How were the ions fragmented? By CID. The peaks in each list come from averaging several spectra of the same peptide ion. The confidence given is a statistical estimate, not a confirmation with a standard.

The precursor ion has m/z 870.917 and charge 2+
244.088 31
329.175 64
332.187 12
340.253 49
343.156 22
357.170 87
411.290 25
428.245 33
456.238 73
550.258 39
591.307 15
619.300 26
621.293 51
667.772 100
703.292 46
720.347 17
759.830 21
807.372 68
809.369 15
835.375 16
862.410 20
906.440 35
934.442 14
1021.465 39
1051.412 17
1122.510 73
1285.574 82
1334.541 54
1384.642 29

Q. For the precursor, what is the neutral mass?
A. That works out to 1739.819 Da: (m/z − 1.00728) × 2.

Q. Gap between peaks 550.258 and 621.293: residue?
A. The residue matching the gap of 71.035 is alanine (A), residue mass 71.037.

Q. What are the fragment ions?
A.
  244.088 b3
  329.175 a4
  332.187 y3
  357.170 b4
  428.245 a5
  456.238 b5
  550.258 y5
  591.307 a6
  619.300 b6
  621.293 y6
  720.347 b7
  807.372 y7
  835.375 b8
  906.440 y8
  934.442 b9
  1021.465 y9
  1122.510 y10
  1285.574 y11
  1384.642 y12

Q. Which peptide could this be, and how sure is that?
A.
  GADIVYTDVWASMGQK (prob. 99%)